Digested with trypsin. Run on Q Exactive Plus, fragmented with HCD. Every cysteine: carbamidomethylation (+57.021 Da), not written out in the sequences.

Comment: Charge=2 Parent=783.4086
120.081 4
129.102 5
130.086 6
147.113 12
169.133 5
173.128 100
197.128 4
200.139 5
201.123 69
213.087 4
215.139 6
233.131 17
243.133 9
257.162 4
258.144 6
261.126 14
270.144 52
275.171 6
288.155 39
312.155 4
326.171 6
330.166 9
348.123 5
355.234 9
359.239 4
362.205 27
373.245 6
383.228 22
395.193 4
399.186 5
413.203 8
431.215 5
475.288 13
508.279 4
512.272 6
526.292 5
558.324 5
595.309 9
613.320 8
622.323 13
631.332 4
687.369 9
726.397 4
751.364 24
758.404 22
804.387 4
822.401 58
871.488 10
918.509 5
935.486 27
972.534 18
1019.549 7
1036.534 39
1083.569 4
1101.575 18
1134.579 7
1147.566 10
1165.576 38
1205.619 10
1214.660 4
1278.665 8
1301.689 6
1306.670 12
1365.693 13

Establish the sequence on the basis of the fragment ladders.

The precursor is at m/z 783.4086, its charge is 2+, and its neutral mass is 1564.803 Da.

We read the y series from the C-terminus, starting from water plus a proton (19.018):
y1 147.113: +128.095 = K
y2 275.171: +128.058 = Q
y3 362.205: +87.034 = S
y4 475.288: +113.083 = L/I
y5 622.323: +147.035 = M(+15.99)
y6 751.364: +129.041 = E
y7 822.401: +71.037 = A
y8 935.486: +113.085 = L/I
y9 1036.534: +101.048 = T
y10 1165.576: +129.042 = E
y11 1278.665: +113.089 = L/I
y12 1365.693: +87.028 = S
The last y ion falls 200.12 short of MH+, which corresponds to maybe L/I + S, or T + V; order not shown

For the b series, read from the N-terminus and start from a proton (1.007):
b2 201.123: +200.116 = maybe L/I + S, or T + V; order not shown
b3 288.155: +87.032 = S
b ion 631.332: +343.177 = an unassigned stretch

Sequence with mass gaps: (200.116 Da)SLETLAEM(+15.99)LSQK. I and L are not distinguished.

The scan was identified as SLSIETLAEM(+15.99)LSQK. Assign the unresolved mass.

200.116 = SL (calculated 200.116)
Peptide mass: 1564.802 Da (calculated).

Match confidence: secure, 99%
Annotation:
147.11,y1 +K
275.17,y2 +Q
362.21,y3 +S
475.29,y4 +L
622.32,y5 +M(+15.99)
751.36,y6 +E
822.40,y7 +A
935.49,y8 +L
1036.53,y9 +T
1165.58,y10 +E
1278.67,y11 +I
1365.69,y12 +S
201.12,b2 +SL
288.16,b3 +S
631.33,b6 +IET
129.10,y1-H2O
130.09,y1-NH3
257.16,y2-H2O
258.14,y2-NH3
558.32,y5-CH4SO
687.37,y6-CH4SO
758.40,y7-CH4SO
804.39,y7-H2O
871.49,y8-CH4SO
972.53,y9-CH4SO
1101.58,y10-CH4SO
1147.57,y10-H2O
1214.66,y11-CH4SO
1301.69,y12-CH4SO
270.14,b3-H2O
383.23,b4-H2O
512.27,b5-H2O
613.32,b6-H2O
726.40,b7-H2O
173.13,a2
197.13,TL-H2O internal
215.14,TL internal
233.13,M(+15.99)L-CO internal
243.13,IE internal
261.13,M(+15.99)L internal
312.16,SIE-H2O internal
330.17,SIE internal
348.12,AEM(+15.99) internal
431.22,SIET internal